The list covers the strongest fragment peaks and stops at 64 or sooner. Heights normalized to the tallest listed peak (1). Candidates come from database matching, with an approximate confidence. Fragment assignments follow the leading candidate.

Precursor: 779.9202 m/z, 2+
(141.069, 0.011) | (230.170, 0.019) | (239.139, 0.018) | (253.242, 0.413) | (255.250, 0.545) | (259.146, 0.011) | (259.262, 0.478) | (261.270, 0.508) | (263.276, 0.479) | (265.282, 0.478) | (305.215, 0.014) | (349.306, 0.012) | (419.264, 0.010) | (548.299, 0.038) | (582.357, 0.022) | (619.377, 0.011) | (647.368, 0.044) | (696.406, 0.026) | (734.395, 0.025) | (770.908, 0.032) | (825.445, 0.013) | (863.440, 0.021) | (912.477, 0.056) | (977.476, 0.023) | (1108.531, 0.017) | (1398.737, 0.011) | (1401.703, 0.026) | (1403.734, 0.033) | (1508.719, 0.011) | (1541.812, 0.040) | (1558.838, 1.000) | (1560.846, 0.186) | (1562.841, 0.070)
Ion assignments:
ion	m/z
y2	582.357
y3	696.406
y4	825.445
y5	912.477
b1	419.264
b2	548.299
b3	647.368
b4	734.395
b5	863.440
b6	977.476
b7	1108.531
a3	619.377
p-H2O++	770.908
p	1558.838
cleaved tag	305.215
Possible sequences: {"(+304.21)-NEVSENMK(+304.21)": 0.90}
Modified residues: a TMTpro tag on the N-terminus and a TMTpro tag on K8
Calculated mass: 1557.8318 Da
Mass error: -3.8 ppm
Intensity explained: 29%
Bond coverage: 7 of 7
Source protein: Nuclear autoantigenic sperm protein (Nasp, A0A8C2QDE0)
Protein positions: 735-742

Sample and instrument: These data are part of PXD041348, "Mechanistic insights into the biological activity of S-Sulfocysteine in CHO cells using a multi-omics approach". The sample originates from Cricetulus griseus. Recorded for this sample: run type: fraction series; strain: CHO-K1 GS; material: cells; extract: tryptic peptides, high pH reversed-phase fraction; fraction: fraction 2. Protease: trypsin. Instrument for these spectra: timsTOF Pro.